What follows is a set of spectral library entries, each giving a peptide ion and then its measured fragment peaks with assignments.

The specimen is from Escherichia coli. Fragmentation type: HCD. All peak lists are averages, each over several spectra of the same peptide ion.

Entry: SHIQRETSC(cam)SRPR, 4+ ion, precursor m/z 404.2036
picco 112.087: 35 imm(R-NH3)
picco 115.087: 24
picco 122.071: 42
picco 129.102: 36
picco 131.118: 17
picco 133.043: 30 imm(C(cam))
picco 136.076: 243
picco 138.066: 23
picco 140.082: 20
picco 150.066: 29
picco 152.081: 100
picco 162.066: 17
picco 166.061: 81
picco 167.092: 111
picco 175.119: 155 y1
picco 179.092: 101
picco 180.076: 42
picco 190.061: 31
picco 195.088: 123
picco 197.103: 156 a2
picco 207.087: 89 b2-H2O
picco 208.071: 220
picco 223.155: 64 int HI-CO
picco 225.098: 694 b2
picco 242.149: 19 int IQ
picco 251.150: 37 int HI
picco 255.145: 21 y2-NH3
picco 258.156: 23 y4++
picco 272.171: 147 y2
picco 313.141: 31
picco 322.147: 87
picco 338.181: 71 b3
picco 381.687: 52 y6++
picco 382.445: 374 y12++++
picco 382.695: 285 y12++++ isotope
picco 383.524: 29 y9+++
picco 396.728: 61
picco 399.700: 45 parent-H2O++++
picco 399.950: 41 parent-NH3++++
picco 420.206: 47
picco 420.538: 51
picco 426.210: 223 y10+++
picco 426.720: 18 b7++
picco 431.205: 50
picco 432.211: 108 y7++
picco 449.230: 27
picco 452.226: 28
picco 457.900: 39
picco 458.232: 46
picco 463.905: 999 y11+++
picco 487.727: 39 y8-H2O++
picco 496.731: 80 y8++
picco 498.278: 70 y4-NH3
picco 509.591: 53 y12+++
picco 516.312: 27
picco 559.768: 22
picco 566.269: 56 y9-NH3++
picco 579.287: 40
picco 617.302: 33
picco 621.787: 38
picco 630.298: 65 y10-NH3++
picco 635.361: 36
picco 643.284: 57
picco 658.307: 27 y5-NH3
Match probability: 0.99

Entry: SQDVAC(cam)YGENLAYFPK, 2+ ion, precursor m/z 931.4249
picco 129.066: 43
picco 129.102: 139 y1-H2O
picco 130.086: 76 y1-NH3
picco 133.043: 73 imm(C(cam))
picco 136.061: 57
picco 136.076: 209 imm(Y)
picco 147.113: 158 y1
picco 152.057: 47
picco 159.076: 45 int GE-CO
picco 164.034: 42
picco 175.119: 101
picco 181.061: 190
picco 186.087: 42
picco 187.071: 61 int GE
picco 187.108: 149 int DV-CO
picco 198.087: 59 b2-H2O
picco 199.071: 99 b2-NH3
picco 200.139: 41 int NL-CO
picco 201.123: 111
picco 207.112: 47 int AY-CO
picco 215.102: 120 int DV
picco 216.098: 637 b2
picco 218.150: 45
picco 226.082: 63
picco 226.155: 103 y2-H2O
picco 227.066: 67
picco 228.134: 86 int NL
picco 229.117: 76
picco 232.075: 84 int AC(cam)
picco 235.107: 70 int AY
picco 242.113: 48
picco 244.165: 608 y2
picco 267.061: 56
picco 286.142: 63 int DVA
picco 296.108: 57 int C(cam)Y-CO
picco 298.140: 47
picco 299.172: 76 int NLA
picco 301.115: 96 int GEN
picco 313.114: 56 b3-H2O
picco 314.098: 294 b3-NH3
picco 324.101: 45 int C(cam)Y
picco 326.135: 44
picco 331.124: 999 b3
picco 372.151: 43
picco 385.172: 43
picco 391.234: 279 y3
picco 402.204: 117 a4
picco 428.285: 78
picco 430.193: 98 b4
picco 464.176: 55 int YGEN
picco 485.234: 41
picco 501.229: 55 b5
picco 532.238: 42
picco 554.297: 115 y4
picco 577.260: 48
picco 603.277: 47
picco 625.333: 92 y5
picco 786.408: 47
picco 791.305: 43
picco 852.465: 48 y7
picco 1038.526: 145 y9
picco 1201.589: 124 y10
picco 1361.620: 127 y11
picco 1432.658: 167 y12
Match probability: 0.99